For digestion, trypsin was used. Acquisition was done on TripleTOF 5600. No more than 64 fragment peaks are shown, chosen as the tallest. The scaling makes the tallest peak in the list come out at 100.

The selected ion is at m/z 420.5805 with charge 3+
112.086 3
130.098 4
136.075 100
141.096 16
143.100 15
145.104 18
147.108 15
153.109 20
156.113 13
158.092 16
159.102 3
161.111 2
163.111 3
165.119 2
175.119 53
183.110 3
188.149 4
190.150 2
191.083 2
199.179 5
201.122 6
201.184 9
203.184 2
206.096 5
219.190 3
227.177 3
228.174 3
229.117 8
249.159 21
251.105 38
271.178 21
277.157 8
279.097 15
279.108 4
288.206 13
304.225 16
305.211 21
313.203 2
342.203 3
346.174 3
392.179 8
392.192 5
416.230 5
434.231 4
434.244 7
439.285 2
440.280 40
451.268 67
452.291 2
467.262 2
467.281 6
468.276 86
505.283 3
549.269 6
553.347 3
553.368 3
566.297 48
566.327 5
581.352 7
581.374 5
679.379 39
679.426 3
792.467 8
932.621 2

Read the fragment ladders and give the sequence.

For precursor m/z 420.5805 and charge 3+: neutral mass 1258.720 Da.

y ions read from the C-terminal end; the starting point is water plus a proton (19.018):
y1 175.119: +156.101 = R
y2 288.206: +113.087 = L/I
y3 451.268: +163.062 = Y
y4 566.297: +115.029 = D
y5 679.379: +113.082 = L/I
y6 792.467: +113.088 = L/I
Between the last y ion and the whole peptide (MH+): 467.26 = Y with the terminal +304.21

Start at 1.007 (a proton) and follow the b series from the N-terminus:
b1 468.276: +467.269 = Y with the terminal +304.21
b2 581.352: +113.076 = L/I

The match is the peptide (+304.21)-YILDYLR. Its calculated mass is 1258.723 Da. The masses do not tell L from I, so that choice is not read from the ladders.

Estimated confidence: very high, 99%
Peak annotations:
imm(Y): 136.075
b1: 468.276
y3: 451.268
y1: 175.119
y4: 566.297
a1: 440.280
y5: 679.379
internal-DY-CO: 251.105
internal-YL-CO: 249.159
y2-NH3: 271.178
tag ion: 305.211
y1-NH3: 158.092
internal-DY: 279.097
y2: 288.206
internal-LD: 229.117
internal-YL: 277.157
y6: 792.467
b2: 581.352
y3-NH3: 434.244
y4-NH3: 549.269
internal-LD-CO: 201.122
internal-IL-CO: 199.179
internal-ILD: 342.203
a2: 553.368
internal-IL: 227.177